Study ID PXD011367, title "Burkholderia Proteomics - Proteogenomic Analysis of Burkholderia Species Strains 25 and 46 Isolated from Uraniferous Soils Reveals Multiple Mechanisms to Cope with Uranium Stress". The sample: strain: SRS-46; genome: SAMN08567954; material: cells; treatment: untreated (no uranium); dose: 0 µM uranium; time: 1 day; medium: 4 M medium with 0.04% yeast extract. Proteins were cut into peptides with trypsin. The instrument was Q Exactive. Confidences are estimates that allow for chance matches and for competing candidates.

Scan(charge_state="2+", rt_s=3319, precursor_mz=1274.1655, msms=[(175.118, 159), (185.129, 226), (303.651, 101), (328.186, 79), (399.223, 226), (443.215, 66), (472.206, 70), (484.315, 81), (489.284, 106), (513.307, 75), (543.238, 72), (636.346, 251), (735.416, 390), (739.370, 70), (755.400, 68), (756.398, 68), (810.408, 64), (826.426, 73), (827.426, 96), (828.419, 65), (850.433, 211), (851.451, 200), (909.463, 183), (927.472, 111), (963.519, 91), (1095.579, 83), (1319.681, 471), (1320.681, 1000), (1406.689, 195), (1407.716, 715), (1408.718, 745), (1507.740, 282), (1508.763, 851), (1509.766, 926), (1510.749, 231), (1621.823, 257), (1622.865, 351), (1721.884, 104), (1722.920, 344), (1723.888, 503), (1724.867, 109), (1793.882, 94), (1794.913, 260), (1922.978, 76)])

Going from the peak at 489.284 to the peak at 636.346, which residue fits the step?
For a gap of 147.062, the match is phenylalanine (F), with residue mass 147.068.

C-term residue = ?
Arginine [R].

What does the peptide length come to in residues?
23 residues in total.

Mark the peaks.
{"y1 +R": 175.118, "y4 +NTV": 489.284, "y5 +F": 636.346, "y6 +V": 735.416, "y7 +D": 850.433, "y8 +L": 963.519, "y11 +PQM": 1319.681, "y12 +S": 1406.689, "y13 +T": 1507.740, "y15 +TL": 1721.884, "b2 +AL": 185.129, "b4 +VD": 399.223, "b7 +LDQ": 755.400, "b8 +A": 826.426, "b9 +T": 927.472, "b9-H2O": 909.463, "b17-H2O": 1794.913, "int. LVD": 328.186, "int. VDLD": 443.215}

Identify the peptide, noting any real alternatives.
  ALVDLDQATLTSPQMLDVFNTVR [confident]

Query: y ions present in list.
y1, y4, y5, y6, y7, y8, y11, y12, y13 and y15.

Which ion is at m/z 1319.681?
The peak at m/z 1319.681 belongs to y11, i.e. the last 11 residues (PQMLDVFNTVR), charge 1+.

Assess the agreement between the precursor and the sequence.
The m/z calculates to 1274.1598, so the error is +4.5 ppm.

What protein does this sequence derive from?
Probable sugar-binding periplasmic protein (DF015_12565, A0AB74D8F8, Burkholderia ubonensis), residues 208 to 230 (shared; other genes: 10).